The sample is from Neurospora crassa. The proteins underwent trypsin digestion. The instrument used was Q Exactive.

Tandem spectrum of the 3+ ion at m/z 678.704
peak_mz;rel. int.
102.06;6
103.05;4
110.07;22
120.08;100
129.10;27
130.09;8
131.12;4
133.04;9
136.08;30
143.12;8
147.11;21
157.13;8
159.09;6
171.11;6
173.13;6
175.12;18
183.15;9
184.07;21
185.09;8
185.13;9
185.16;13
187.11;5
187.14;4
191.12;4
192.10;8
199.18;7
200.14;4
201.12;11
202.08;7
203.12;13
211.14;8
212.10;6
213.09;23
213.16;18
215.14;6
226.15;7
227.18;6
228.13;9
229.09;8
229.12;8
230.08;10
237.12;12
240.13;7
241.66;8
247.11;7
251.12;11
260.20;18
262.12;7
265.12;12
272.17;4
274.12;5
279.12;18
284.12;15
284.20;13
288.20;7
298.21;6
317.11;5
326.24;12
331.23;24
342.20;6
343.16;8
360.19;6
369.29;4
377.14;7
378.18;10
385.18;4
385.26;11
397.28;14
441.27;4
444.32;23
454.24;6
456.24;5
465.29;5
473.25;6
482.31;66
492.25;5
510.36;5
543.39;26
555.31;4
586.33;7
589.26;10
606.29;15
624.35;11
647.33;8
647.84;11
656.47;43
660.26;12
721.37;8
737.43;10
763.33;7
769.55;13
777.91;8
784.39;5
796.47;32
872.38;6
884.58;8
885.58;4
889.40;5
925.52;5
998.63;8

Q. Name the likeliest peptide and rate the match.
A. YTINNPDAFNDILVLALK
Chance of being right: 0.99

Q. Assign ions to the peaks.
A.
120.08 immonium F
129.10 y(1)-18
130.09 y(1)-17
136.08 immonium Y
147.11 y(1)
237.12 a(2)
247.11 b(2)-18
260.20 y(2)
265.12 b(2)
284.12 internal PDA
284.20 internal VLA
298.21 internal LAL
326.24 internal ILV
331.23 y(3)
342.20 internal DIL
343.16 internal NDI
360.19 b(3)-18
377.14 internal FND
397.28 internal LVLA
444.32 y(4)
492.25 b(4)
543.39 y(5)
606.29 b(5)
624.35 y(17)^3
656.47 y(6)
660.26 internal PDAFND
769.55 y(7)
872.38 b(8)-17
884.58 y(8)
998.63 y(9)